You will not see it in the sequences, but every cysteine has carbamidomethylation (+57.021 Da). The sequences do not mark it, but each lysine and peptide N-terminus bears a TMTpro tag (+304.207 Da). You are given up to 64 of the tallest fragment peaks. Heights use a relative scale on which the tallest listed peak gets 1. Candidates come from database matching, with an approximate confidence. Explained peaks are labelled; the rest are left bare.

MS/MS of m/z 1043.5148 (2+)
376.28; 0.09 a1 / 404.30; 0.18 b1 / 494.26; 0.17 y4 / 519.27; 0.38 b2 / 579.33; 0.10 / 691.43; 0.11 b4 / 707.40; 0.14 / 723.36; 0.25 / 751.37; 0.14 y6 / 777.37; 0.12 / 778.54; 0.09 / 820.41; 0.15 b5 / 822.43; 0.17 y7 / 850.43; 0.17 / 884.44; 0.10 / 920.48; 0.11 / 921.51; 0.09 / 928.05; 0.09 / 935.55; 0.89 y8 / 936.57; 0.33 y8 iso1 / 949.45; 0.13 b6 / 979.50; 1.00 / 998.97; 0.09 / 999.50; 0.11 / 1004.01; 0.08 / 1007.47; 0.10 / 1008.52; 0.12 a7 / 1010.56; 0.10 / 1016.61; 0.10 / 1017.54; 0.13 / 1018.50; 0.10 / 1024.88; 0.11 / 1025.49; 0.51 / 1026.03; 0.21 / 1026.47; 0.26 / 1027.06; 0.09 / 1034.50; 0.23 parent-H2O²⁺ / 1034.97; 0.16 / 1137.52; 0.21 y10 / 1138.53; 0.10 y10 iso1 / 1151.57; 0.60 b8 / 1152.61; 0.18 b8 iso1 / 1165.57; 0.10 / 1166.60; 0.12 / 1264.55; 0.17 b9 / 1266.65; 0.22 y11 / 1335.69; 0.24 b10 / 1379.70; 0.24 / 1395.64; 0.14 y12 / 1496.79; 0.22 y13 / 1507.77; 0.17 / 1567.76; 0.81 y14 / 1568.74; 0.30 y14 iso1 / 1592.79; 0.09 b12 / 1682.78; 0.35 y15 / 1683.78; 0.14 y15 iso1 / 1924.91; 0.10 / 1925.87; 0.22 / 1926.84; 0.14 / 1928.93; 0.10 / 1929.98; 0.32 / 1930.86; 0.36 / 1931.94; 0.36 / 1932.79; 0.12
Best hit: VDATEESDLAQQ[Deamidated]YGVR
Match confidence: moderate
Alternative assignments: VDATEESDLAQ[Deamidated]QYGVR (very low)
Source protein: Protein disulfide-isomerase (P4HB, P07237); Location: 82-97; Measured neutral mass: 2085.015 Da

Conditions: The sample was taken from Homo sapiens. Ramos cells treated with competitors (50 µM, 3 h) then alkyne probes (10 µM, 1 h); lysate click-conjugated to biotin-azide, streptavidin-enriched, on-bead trypsin digest, TMT labelled, fractionated; C18 nanoLC, Orbitrap MS3-based TMT quantification. Recorded for this sample: strain: Ramos; material: cells; extract: streptavidin enrichment of probe-labelled proteins (protein-directed ABPP); method: TMT multiplex, MS3, Orbitrap; multiplexed conditions: DMSO or competitors FWG-1A, FWG-1B, FWG-2A, FWG-2B (50 µM, 3 h) followed by alkyne probes FWG-3A, FWG-3B, FWG-4A, FWG-4B (10 µM, 1 h); fraction: 03. The protease used was trypsin. Note that fragmentation was by CID. Fragments were measured at unit resolution, so match them within 0.5 m/z.